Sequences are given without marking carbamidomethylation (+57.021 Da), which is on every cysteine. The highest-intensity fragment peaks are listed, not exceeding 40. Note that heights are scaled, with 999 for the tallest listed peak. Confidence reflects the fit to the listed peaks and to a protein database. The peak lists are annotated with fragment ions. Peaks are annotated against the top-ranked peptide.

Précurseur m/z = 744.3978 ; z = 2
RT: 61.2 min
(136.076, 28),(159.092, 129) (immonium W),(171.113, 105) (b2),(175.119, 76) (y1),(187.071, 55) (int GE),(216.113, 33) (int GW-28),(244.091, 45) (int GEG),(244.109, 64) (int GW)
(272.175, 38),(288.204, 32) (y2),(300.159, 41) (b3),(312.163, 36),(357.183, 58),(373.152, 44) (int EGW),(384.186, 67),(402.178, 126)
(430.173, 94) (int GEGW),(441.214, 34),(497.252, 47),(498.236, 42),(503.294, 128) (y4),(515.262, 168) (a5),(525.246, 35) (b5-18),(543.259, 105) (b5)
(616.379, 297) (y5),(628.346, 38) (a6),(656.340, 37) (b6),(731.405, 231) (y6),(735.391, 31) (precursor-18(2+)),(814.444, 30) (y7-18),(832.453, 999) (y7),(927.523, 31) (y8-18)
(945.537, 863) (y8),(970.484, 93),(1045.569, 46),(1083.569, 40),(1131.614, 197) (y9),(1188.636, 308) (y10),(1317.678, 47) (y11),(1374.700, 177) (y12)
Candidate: IGEGWITDLSQLR
Confidence: 99%
Calculated monoisotopic mass: 1486.7780 Da
Precursor error: +2.1 ppm
Share of listed intensity explained: 87%
Cleavages seen: 11 of 12
Precursor neutral mass: 1486.781 Da
Order taken from the database: S10-Q11

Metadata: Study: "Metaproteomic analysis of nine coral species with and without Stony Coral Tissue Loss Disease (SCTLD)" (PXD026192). The sample: organism: Meandrina meandrites; material: coral nubbin (tissue with skeleton). Enzyme used for proteolysis: trypsin. Measurements were performed with Orbitrap Fusion Lumos as the instrument.